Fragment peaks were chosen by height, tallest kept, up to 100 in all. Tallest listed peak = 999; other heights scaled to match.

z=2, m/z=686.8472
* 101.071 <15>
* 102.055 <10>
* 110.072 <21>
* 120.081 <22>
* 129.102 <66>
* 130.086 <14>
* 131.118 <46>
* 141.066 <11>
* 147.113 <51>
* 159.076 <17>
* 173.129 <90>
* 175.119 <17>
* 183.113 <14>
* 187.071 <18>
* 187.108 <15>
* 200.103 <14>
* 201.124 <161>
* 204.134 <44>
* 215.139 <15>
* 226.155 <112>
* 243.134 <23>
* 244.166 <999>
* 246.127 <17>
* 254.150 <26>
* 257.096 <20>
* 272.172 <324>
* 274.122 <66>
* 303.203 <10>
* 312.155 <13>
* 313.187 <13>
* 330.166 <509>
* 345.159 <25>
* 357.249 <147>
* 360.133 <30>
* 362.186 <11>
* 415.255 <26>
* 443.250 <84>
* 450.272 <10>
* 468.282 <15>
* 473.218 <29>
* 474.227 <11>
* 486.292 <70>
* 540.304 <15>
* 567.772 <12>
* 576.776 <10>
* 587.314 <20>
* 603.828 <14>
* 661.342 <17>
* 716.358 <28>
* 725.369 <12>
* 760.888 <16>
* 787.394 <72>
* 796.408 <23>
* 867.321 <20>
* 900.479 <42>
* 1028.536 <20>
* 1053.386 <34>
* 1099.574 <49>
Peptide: LC(cam)AQLAEISDPR
Chance of being right: 0.99
Modified residues: carbamidomethylation on C2
Formula: C57H97N17O20S
Monoisotopic mass: 1371.6816 Da
Error: -1.3 ppm
Intensity explained: 20%
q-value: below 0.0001
Species: Cupriavidus necator
Residues the ladder does not order: L1-C2, S9-D10
Peak identities:
272.172 → y2
787.394 → y7
274.122 → b2
1099.574 → y10
900.479 → y8
473.218 → b4
716.358 → y6
345.159 → b3
587.314 → y5
1028.536 → y9
175.119 → y1
246.127 → a2
101.071 → immonium Q
474.227 → y4
102.055 → immonium E

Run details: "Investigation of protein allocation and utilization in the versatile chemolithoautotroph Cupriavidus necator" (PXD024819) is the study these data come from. The specimen is from Cupriavidus necator H16. Sample conditions: strain: H16 (DSM 428); genome: GCA_000009285.2; material: whole cells; setting: chemostat steady state; medium: minimal medium, ammonium limitation (fructose carbon source); dilution rate: 0.20 per hour. Peptides were generated by digestion with trypsin. The measurements used Q Exactive HF as the mass spectrometer and HCD for fragmentation.